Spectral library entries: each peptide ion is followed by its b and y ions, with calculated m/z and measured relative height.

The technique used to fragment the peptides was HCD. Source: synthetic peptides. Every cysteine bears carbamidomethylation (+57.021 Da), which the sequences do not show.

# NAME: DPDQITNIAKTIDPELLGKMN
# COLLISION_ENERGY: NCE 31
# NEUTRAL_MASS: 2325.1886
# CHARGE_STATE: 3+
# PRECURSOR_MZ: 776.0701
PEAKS
productMz = 133.0608; RelativeIntensity = 17; id = y1
productMz = 213.0870; RelativeIntensity = 33; id = b2
productMz = 264.1013; RelativeIntensity = 16; id = y2
productMz = 328.1139; RelativeIntensity = 39; id = b3
productMz = 392.1962; RelativeIntensity = 17; id = y3
productMz = 449.2177; RelativeIntensity = 61; id = y4
productMz = 451.2442; RelativeIntensity = 53; id = y8^2+
productMz = 456.1725; RelativeIntensity = 87; id = b4
productMz = 508.7577; RelativeIntensity = 5; id = y9^2+
productMz = 562.3018; RelativeIntensity = 38; id = y5
productMz = 569.2566; RelativeIntensity = 43; id = b5
productMz = 599.3091; RelativeIntensity = 21; id = b11^2+
productMz = 655.8512; RelativeIntensity = 9; id = b12^2+
productMz = 670.3043; RelativeIntensity = 10; id = b6
productMz = 675.3858; RelativeIntensity = 26; id = y6
productMz = 679.8710; RelativeIntensity = 7; id = y12^2+
productMz = 713.3646; RelativeIntensity = 15; id = b13^2+
productMz = 715.3896; RelativeIntensity = 13; id = y13^2+
productMz = 771.9316; RelativeIntensity = 5; id = y14^2+
productMz = 784.3472; RelativeIntensity = 10; id = b7
productMz = 804.4284; RelativeIntensity = 11; id = y7
productMz = 826.4123; RelativeIntensity = 6; id = b15^2+
productMz = 828.9531; RelativeIntensity = 8; id = y15^2+
productMz = 879.4769; RelativeIntensity = 41; id = y16^2+
productMz = 897.4312; RelativeIntensity = 19; id = b8
productMz = 901.4811; RelativeIntensity = 100; id = y8
productMz = 936.0190; RelativeIntensity = 18; id = y17^2+
productMz = 968.4683; RelativeIntensity = 18; id = b9
productMz = 1000.0483; RelativeIntensity = 9; id = y18^2+
productMz = 1016.5081; RelativeIntensity = 30; id = y9
productMz = 1057.5618; RelativeIntensity = 8; id = y19^2+
productMz = 1096.5634; RelativeIntensity = 3; id = b10
productMz = 1097.5748; RelativeIntensity = 3; id = b20^2+
productMz = 1129.5922; RelativeIntensity = 5; id = y10
productMz = 1197.6110; RelativeIntensity = 14; id = b11
productMz = 1230.6399; RelativeIntensity = 12; id = y11
productMz = 1310.6951; RelativeIntensity = 10; id = b12
productMz = 1358.7349; RelativeIntensity = 4; id = y12
productMz = 1425.7220; RelativeIntensity = 14; id = b13
productMz = 1429.7720; RelativeIntensity = 3; id = y13
END

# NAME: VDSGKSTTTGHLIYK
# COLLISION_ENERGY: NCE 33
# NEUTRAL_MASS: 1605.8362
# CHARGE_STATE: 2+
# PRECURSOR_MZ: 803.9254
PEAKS
productMz = 147.1128; RelativeIntensity = 26; id = y1
productMz = 215.1026; RelativeIntensity = 28; id = b2
productMz = 302.1347; RelativeIntensity = 7; id = b3
productMz = 310.1761; RelativeIntensity = 90; id = y2
productMz = 359.1561; RelativeIntensity = 6; id = b4
productMz = 423.2602; RelativeIntensity = 32; id = y3
productMz = 487.2511; RelativeIntensity = 9; id = b5
productMz = 536.2569; RelativeIntensity = 100; id = b11^2+
productMz = 536.3442; RelativeIntensity = 20; id = y4
productMz = 574.2831; RelativeIntensity = 13; id = b6
productMz = 592.7990; RelativeIntensity = 53; id = b12^2+
productMz = 624.8510; RelativeIntensity = 11; id = y11^2+
productMz = 649.3409; RelativeIntensity = 18; id = b13^2+
productMz = 653.3617; RelativeIntensity = 8; id = y12^2+
productMz = 673.4032; RelativeIntensity = 8; id = y5
productMz = 675.3308; RelativeIntensity = 4; id = b7
productMz = 696.8777; RelativeIntensity = 51; id = y13^2+
productMz = 730.4246; RelativeIntensity = 13; id = y6
productMz = 730.8726; RelativeIntensity = 9; id = b14^2+
productMz = 754.3912; RelativeIntensity = 17; id = y14^2+
productMz = 831.4723; RelativeIntensity = 15; id = y7
productMz = 932.5200; RelativeIntensity = 16; id = y8
productMz = 934.4476; RelativeIntensity = 17; id = b10
productMz = 1033.5676; RelativeIntensity = 31; id = y9
productMz = 1071.5065; RelativeIntensity = 15; id = b11
productMz = 1120.5997; RelativeIntensity = 79; id = y10
productMz = 1184.5906; RelativeIntensity = 19; id = b12
productMz = 1297.6747; RelativeIntensity = 16; id = b13
productMz = 1305.7162; RelativeIntensity = 5; id = y12
productMz = 1392.7482; RelativeIntensity = 6; id = y13
END

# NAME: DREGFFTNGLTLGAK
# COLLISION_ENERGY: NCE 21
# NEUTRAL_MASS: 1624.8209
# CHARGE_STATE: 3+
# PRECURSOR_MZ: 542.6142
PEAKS
productMz = 147.1128; RelativeIntensity = 7; id = y1
productMz = 218.1499; RelativeIntensity = 3; id = y2
productMz = 245.1552; RelativeIntensity = 3; id = y5^2+
productMz = 272.1353; RelativeIntensity = 4; id = b2
productMz = 275.1714; RelativeIntensity = 17; id = y3
productMz = 301.6972; RelativeIntensity = 3; id = y6^2+
productMz = 303.1375; RelativeIntensity = 2; id = b5^2+
productMz = 330.2080; RelativeIntensity = 3; id = y7^2+
productMz = 376.6718; RelativeIntensity = 21; id = b6^2+
productMz = 387.2294; RelativeIntensity = 25; id = y8^2+
productMz = 388.2554; RelativeIntensity = 18; id = y4
productMz = 401.1779; RelativeIntensity = 2; id = b3
productMz = 427.1956; RelativeIntensity = 46; id = b7^2+
productMz = 437.7533; RelativeIntensity = 29; id = y9^2+
productMz = 458.1994; RelativeIntensity = 6; id = b4
productMz = 484.2170; RelativeIntensity = 10; id = b8^2+
productMz = 489.3031; RelativeIntensity = 90; id = y5
productMz = 511.2875; RelativeIntensity = 10; id = y10^2+
productMz = 512.7278; RelativeIntensity = 32; id = b9^2+
productMz = 569.2698; RelativeIntensity = 5; id = b10^2+
productMz = 584.8217; RelativeIntensity = 2; id = y11^2+
productMz = 602.3872; RelativeIntensity = 30; id = y6
productMz = 605.2678; RelativeIntensity = 85; id = b5
productMz = 613.3324; RelativeIntensity = 4; id = y12^2+
productMz = 619.7936; RelativeIntensity = 5; id = b11^2+
productMz = 659.4086; RelativeIntensity = 96; id = y7
productMz = 676.3357; RelativeIntensity = 1; id = b12^2+
productMz = 677.8537; RelativeIntensity = 1; id = y13^2+
productMz = 704.8464; RelativeIntensity = 1; id = b13^2+
productMz = 752.3362; RelativeIntensity = 100; id = b6
productMz = 773.4516; RelativeIntensity = 94; id = y8
productMz = 853.3839; RelativeIntensity = 30; id = b7
productMz = 874.4993; RelativeIntensity = 29; id = y9
productMz = 967.4268; RelativeIntensity = 3; id = b8
productMz = 1021.5677; RelativeIntensity = 2; id = y10
productMz = 1024.4482; RelativeIntensity = 12; id = b9
END

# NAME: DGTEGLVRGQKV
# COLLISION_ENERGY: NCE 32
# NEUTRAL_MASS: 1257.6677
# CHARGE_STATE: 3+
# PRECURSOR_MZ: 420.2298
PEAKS
productMz = 118.0863; RelativeIntensity = 38; id = y1
productMz = 173.0557; RelativeIntensity = 36; id = b2
productMz = 246.1812; RelativeIntensity = 42; id = y2
productMz = 274.1034; RelativeIntensity = 8; id = b3
productMz = 294.1848; RelativeIntensity = 10; id = y5^2+
productMz = 343.7190; RelativeIntensity = 16; id = y6^2+
productMz = 400.2610; RelativeIntensity = 15; id = y7^2+
productMz = 428.7718; RelativeIntensity = 100; id = y8^2+
productMz = 493.2931; RelativeIntensity = 47; id = y9^2+
productMz = 543.8170; RelativeIntensity = 13; id = y10^2+
productMz = 587.3624; RelativeIntensity = 30; id = y5
productMz = 686.4308; RelativeIntensity = 35; id = y6
productMz = 799.5148; RelativeIntensity = 10; id = y7
productMz = 856.5363; RelativeIntensity = 58; id = y8
productMz = 985.5789; RelativeIntensity = 15; id = y9
END

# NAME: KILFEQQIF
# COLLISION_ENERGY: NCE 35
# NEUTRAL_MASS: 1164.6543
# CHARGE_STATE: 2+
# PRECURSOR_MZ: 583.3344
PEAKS
productMz = 166.0863; RelativeIntensity = 100; id = y1
productMz = 242.1863; RelativeIntensity = 9; id = b2
productMz = 279.1703; RelativeIntensity = 25; id = y2
productMz = 316.1943; RelativeIntensity = 5; id = b5^2+
productMz = 355.2704; RelativeIntensity = 35; id = b3
productMz = 380.2236; RelativeIntensity = 14; id = b6^2+
productMz = 407.2289; RelativeIntensity = 4; id = y3
productMz = 444.2529; RelativeIntensity = 6; id = b7^2+
productMz = 500.7949; RelativeIntensity = 2; id = b8^2+
productMz = 502.3388; RelativeIntensity = 29; id = b4
productMz = 535.2875; RelativeIntensity = 6; id = y4
productMz = 631.3813; RelativeIntensity = 41; id = b5
productMz = 759.4399; RelativeIntensity = 43; id = b6
productMz = 887.4985; RelativeIntensity = 82; id = b7
productMz = 1000.5826; RelativeIntensity = 13; id = b8
END

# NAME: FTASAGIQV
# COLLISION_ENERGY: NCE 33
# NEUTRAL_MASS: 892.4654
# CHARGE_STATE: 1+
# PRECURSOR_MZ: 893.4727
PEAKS
productMz = 118.0863; RelativeIntensity = 3; id = y1
productMz = 246.1448; RelativeIntensity = 100; id = y2
productMz = 249.1234; RelativeIntensity = 63; id = b2
productMz = 320.1605; RelativeIntensity = 26; id = b3
productMz = 359.2289; RelativeIntensity = 14; id = y3
productMz = 407.1925; RelativeIntensity = 27; id = b4
productMz = 416.2504; RelativeIntensity = 2; id = y4
productMz = 478.2296; RelativeIntensity = 14; id = b5
productMz = 487.2875; RelativeIntensity = 7; id = y5
productMz = 535.2511; RelativeIntensity = 62; id = b6
productMz = 574.3195; RelativeIntensity = 3; id = y6
productMz = 648.3351; RelativeIntensity = 19; id = b7
productMz = 776.3937; RelativeIntensity = 4; id = b8
END